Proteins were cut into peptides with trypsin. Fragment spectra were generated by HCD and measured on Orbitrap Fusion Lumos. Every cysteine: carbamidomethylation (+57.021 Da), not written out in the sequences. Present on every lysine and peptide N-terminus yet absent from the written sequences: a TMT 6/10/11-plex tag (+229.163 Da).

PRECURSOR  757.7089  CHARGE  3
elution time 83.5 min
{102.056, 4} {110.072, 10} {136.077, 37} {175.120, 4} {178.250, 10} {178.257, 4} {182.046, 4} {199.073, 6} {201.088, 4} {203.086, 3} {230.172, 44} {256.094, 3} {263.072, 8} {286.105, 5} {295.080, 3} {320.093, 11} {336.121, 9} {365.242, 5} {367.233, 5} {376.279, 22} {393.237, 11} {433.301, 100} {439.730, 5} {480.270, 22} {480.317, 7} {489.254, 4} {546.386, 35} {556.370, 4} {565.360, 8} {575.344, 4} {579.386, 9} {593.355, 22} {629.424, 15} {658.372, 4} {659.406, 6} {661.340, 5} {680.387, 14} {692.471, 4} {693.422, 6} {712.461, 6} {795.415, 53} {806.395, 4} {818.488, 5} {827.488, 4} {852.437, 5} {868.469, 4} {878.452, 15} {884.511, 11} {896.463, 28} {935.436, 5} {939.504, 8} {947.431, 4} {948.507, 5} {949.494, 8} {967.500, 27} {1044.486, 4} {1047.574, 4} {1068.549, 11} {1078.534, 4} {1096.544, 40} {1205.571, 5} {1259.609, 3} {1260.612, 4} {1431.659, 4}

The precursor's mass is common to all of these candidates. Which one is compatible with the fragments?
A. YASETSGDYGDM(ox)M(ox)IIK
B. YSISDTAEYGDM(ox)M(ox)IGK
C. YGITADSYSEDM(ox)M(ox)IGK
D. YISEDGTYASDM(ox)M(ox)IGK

Answer: B
The matched b and y ions number 3 for A, 14 for B, 6 for C and 7 for D.

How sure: 0.99
Ion assignments: Imm-E (102.056); Imm-Y (136.077); int. AE (201.088); cleaved tag (230.172); int. DM(ox) (263.072); int. M(ox)M(ox) (295.080); int. GDM(ox) (320.093); int. YGD (336.121); a1 (365.242); y1 (376.279); b1 (393.237); y2 (433.301); b2 (480.270); y3 (546.386); a3 (565.360); b3-18 (575.344); b3 (593.355); y4-64 (629.424); b4 (680.387); y4 (693.422); b5 (795.415); a6 (868.469); b6-18 (878.452); b6 (896.463); a7 (939.504); y7-64 (948.507); b7-18 (949.494); b7 (967.500); a8 (1068.549); b8-18 (1078.534); b8 (1096.544); b9 (1259.609); b9 isotope (1260.612); b11 (1431.659)